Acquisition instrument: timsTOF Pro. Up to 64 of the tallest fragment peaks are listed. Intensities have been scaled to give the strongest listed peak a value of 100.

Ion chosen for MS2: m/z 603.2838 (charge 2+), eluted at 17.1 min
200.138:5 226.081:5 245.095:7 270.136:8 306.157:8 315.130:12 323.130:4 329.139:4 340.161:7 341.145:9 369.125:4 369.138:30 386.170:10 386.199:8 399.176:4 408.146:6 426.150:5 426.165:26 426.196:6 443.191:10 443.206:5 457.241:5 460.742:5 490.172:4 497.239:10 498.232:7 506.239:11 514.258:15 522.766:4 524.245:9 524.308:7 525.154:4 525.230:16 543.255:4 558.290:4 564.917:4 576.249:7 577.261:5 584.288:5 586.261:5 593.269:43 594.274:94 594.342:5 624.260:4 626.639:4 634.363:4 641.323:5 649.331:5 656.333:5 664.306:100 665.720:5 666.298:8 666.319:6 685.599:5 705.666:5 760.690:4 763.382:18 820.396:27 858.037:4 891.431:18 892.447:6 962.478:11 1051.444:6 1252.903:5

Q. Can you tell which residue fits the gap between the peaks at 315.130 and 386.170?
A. The match is alanine (A): gap 71.040, residue mass 71.037.

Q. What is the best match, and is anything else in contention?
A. QDAAGVASAEMR
Match probability: 0.99
Other contenders: none close

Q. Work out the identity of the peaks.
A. 664.306 is y6+; 594.274 is precursor-H2O++; 593.269 is y5+; 369.138 is b4-NH3+; 820.396 is y8+; 426.165 is b5-NH3+; 891.431 is y9+; 763.382 is y7+; 525.230 is b6-NH3+; 315.130 is b3+; 962.478 is y10+; 506.239 is y4+; 443.191 is b5+; 386.170 is b4+; 524.245 is b6-H2O+; 306.157 is y2+; 576.249 is y5-NH3+; 226.081 is b2-H2O+

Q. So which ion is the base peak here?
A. The peak at m/z 664.306 comes from y6+, that is, the last 6 residues (ASAEMR), charge 1+.

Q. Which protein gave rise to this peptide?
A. Late embryogenesis abundant protein D-34-like (LOC101515330, A0A1S2XYX3, Cicer arietinum), residues 219 to 230; the same sequence is also encoded elsewhere (other genes: 1).

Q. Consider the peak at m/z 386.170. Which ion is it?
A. Peak m/z 386.170 -> b4+: the first 4 residues (QDAA), charge 1+.

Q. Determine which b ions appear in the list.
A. b3, b4 and b5.